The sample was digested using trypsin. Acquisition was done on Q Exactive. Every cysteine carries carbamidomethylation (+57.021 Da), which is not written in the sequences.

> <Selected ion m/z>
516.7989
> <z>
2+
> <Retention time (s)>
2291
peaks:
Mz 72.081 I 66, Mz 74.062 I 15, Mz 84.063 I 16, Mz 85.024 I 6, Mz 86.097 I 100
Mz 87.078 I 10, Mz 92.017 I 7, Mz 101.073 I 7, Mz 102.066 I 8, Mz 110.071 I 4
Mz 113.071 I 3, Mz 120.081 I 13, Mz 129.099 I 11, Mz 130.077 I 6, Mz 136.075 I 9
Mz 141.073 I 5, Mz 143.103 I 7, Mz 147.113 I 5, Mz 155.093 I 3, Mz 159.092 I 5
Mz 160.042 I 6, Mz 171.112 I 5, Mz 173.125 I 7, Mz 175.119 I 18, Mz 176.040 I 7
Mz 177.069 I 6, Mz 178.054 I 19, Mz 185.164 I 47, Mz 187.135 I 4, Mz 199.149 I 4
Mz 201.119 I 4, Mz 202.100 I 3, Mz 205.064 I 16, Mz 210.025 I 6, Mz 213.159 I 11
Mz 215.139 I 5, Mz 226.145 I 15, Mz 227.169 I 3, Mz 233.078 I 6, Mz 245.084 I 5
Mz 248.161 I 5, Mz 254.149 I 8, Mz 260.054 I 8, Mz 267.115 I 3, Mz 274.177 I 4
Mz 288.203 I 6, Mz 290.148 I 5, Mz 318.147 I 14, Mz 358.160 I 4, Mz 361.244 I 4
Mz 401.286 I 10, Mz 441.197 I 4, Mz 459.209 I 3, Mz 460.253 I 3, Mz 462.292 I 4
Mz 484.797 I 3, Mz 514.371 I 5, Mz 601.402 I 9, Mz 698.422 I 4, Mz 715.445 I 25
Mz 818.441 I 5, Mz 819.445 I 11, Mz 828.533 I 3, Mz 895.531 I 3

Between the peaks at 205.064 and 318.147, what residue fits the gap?
The gap comes to 113.083. The residue that fits is leucine or isoleucine (L/I), residue mass 113.084.

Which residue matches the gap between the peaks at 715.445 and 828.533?
Taking the difference yields 113.088, in agreement with leucine or isoleucine (L/I), residue mass 113.084.

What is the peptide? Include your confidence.
M[Oxidation]GINSILLR, 0.99

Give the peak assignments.
y1 (175.119); y2 (288.203); y3 (401.286); y4 (514.371); y5 (601.402); y6 (715.445); y7 (828.533); b2 (205.064); b3 (318.147); y6-NH3 (698.422); b3-CH4SO (254.149); a2 (177.069); prec-CH4SO++ (484.797); imm(L/I) (86.097)

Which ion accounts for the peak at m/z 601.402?
That peak, m/z 601.402, is y5: the last 5 residues (SILLR), charge 1+.

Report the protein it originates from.
Novel acetylcholine receptor chaperone (Tmem35a, Q9D328), residues 57 to 65.

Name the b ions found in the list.
b2 and b3.